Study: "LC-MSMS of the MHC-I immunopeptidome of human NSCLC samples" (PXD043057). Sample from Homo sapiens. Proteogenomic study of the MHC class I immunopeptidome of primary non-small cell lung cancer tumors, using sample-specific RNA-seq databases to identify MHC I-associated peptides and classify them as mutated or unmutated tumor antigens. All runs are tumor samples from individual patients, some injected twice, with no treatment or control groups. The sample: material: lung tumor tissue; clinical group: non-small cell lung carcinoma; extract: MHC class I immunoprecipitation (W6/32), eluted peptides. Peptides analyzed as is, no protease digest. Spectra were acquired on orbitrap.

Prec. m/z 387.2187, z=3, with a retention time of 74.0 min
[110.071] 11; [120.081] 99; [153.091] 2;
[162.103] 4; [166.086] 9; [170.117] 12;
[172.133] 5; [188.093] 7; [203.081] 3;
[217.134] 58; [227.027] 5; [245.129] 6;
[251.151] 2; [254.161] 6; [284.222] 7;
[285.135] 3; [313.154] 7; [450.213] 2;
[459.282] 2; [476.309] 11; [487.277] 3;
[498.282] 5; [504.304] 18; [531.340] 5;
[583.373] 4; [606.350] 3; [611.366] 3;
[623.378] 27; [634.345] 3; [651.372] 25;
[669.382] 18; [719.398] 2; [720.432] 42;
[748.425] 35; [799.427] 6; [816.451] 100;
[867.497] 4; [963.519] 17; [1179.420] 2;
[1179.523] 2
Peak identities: 166.09 (y(1) +F), 313.15 (y(2) +F), 450.21 (y(3) +H), 719.40 (y(5) +RL), 816.45 (y(6) +P), 963.52 (y(7) +F), 799.43 (y(6)-NH3), 217.13 (internal PF-CO), 245.13 (internal PF), 251.15 (internal LH), 254.16 (internal PR), 285.14 (internal HF), 498.28 (internal PFPR), 504.30 (internal PRLH), 611.37 (internal PFPRL), 651.37 (internal PRLHF), 748.43 (internal PFPRLH), 110.07 (H immonium), 120.08 (F immonium)
Top hit: VPFPRLHFF
Certainty: 99%
Molecular formula: C60H82N14O10
Calculated monoisotopic mass: 1158.6338 Da
Error: +0.4 ppm
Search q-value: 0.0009
Order taken from the database: V1-P2, R5-L6